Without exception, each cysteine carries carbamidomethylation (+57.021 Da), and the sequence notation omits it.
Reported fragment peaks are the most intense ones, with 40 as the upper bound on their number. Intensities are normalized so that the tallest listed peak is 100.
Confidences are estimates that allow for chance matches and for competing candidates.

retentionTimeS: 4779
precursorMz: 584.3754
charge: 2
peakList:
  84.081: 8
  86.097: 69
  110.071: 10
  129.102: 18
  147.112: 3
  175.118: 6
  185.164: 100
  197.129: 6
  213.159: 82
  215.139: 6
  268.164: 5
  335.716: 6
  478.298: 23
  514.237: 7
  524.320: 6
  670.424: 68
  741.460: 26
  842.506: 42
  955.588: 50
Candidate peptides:
1) VILTAPGKGALK (confidence 90%)
Chemical formula: C54H98N14O14
Precursor error: -2.1 ppm
Share of listed intensity explained: 95%
Bonds covered: 5 of 11
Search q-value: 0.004
Protein match: Glyceraldehyde-3-phosphate dehydrogenase (gapB, Q88KZ0)
Measured neutral mass: 1166.736 Da
Order not shown by the fragments: V1-I2, P6-L11
Labelled peaks: 84.081: immonium K-NH3; 86.097: immonium L/I; 129.102: y1-H2O; 147.112: y1; 185.164: a2; 197.129: internal LT-H2O; 213.159: b2; 215.139: internal LT; 335.716: y7++; 478.298: y10++; 524.320: internal PGKGAL; 670.424: y7; 741.460: y8; 842.506: y9; 955.588: y10

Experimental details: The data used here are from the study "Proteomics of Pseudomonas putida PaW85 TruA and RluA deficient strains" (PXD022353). Species: Pseudomonas putida KT2440. Experimental condition: strain: PaW85 (KT2440 isogenic); material: whole cells; genotype: truA deletion; medium: M9 glucose + casamino acids; time: mid-log phase. Digested with trypsin. Instrument used: LTQ Orbitrap XL.